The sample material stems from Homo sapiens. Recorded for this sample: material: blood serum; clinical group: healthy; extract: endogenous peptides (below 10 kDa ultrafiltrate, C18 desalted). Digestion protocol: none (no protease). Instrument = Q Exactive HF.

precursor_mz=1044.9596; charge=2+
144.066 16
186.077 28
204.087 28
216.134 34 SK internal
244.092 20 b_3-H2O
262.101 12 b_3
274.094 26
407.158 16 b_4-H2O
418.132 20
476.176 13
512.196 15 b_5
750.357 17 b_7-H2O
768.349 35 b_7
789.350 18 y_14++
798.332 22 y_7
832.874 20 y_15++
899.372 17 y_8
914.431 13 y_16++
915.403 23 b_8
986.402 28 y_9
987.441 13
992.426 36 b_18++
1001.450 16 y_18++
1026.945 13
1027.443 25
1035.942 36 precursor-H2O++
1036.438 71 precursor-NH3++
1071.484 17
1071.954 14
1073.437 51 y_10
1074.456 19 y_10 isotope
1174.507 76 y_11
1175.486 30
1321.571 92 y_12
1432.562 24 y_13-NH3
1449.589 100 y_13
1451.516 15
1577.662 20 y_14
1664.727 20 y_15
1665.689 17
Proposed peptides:
#1 SSSYSKQFTSSTSYNRGDS - confident
PTMs: none
Molecular formula: C86H129N25O36
Bonds covered: 12 of 18
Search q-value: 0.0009
Source protein: Fibrinogen alpha chain (FGA, P02671)
Stretches of unproven order: S13-D18